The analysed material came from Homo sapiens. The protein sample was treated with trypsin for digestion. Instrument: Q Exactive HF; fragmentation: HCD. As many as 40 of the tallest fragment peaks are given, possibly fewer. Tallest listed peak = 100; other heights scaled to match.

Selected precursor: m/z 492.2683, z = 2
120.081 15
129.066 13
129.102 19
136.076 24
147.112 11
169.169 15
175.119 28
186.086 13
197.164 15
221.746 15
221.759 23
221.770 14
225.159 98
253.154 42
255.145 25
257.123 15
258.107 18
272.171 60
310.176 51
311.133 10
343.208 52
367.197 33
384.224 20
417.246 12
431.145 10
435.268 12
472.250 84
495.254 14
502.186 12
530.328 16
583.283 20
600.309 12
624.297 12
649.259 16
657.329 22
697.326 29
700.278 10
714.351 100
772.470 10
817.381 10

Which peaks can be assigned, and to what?
175.119: y1
272.171: y2
343.208: y3
472.250: y4
600.309: y5
657.329: y6
714.351: y7
384.224: b5
255.145: y2-NH3
583.283: y5-NH3
697.326: y7-NH3
495.254: b6-NH3
624.297: b7-NH3
186.086: int(GQ)
258.107: int(QE)

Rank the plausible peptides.
GIVGGQEAPR (very high, 99%)

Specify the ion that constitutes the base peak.
The ion y7 gives the peak at m/z 714.351; it corresponds to the last 7 residues (GGQEAPR), charge 1+.

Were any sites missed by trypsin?
Count: 0.

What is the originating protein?
Tryptase beta-2 (TPSB2, P20231), residues 30 to 39; number of other genes with the same peptide: 2.

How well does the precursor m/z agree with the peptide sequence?
The m/z calculates to 492.2671, so the error is +2.5 ppm.